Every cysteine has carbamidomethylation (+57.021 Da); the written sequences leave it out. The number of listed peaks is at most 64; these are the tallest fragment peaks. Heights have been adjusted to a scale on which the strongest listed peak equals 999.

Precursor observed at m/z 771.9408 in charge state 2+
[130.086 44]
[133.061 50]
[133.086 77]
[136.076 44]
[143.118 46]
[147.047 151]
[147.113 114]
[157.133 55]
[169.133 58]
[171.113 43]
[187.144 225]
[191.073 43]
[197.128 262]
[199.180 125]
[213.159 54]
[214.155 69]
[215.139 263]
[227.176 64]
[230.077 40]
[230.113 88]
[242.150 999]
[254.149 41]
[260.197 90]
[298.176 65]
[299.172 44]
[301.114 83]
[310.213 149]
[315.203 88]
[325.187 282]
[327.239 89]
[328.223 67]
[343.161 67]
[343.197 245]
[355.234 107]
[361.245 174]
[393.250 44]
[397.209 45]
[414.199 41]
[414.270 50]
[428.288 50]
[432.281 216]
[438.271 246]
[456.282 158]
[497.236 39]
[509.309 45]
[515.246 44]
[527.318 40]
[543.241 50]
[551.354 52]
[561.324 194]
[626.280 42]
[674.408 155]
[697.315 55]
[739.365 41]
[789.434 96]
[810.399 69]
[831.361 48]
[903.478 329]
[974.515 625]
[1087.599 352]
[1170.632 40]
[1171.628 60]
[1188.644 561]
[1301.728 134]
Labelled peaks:
147.113	y1
260.197	y2
361.245	y3
432.281	y4
561.324	y5
674.408	y6
789.434	y7
903.478	y8
974.515	y9
1087.599	y10
1188.644	y11
1301.728	y12
242.150	b3
355.234	b4
456.282	b5
130.086	y1-NH3
414.270	y4-H2O
1170.632	y11-H2O
1171.628	y11-NH3
438.271	b5-H2O
551.354	b6-H2O
214.155	a3
327.239	a4
428.288	a5
187.144	internal-IT-CO
197.128	internal-IT-H2O
199.180	internal-II-CO
215.139	internal-IT
227.176	internal-II
230.077	internal-ND
299.172	internal-LAN
301.114	internal-AND
310.213	internal-IIT-H2O
328.223	internal-IIT
343.161	internal-NDI
414.199	internal-LAND
Likeliest peptide: GAIITLANDIEATLK
Match confidence: almost certain
Monoisotopic mass: 1541.8665 Da
Mass error: +0.4 ppm
Backbone bonds with an ion: 12 of 14
Order not shown by the fragments: G1-I3

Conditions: The enzyme used for digestion was trypsin. MS/MS on Orbitrap Fusion Lumos, fragmentation by HCD.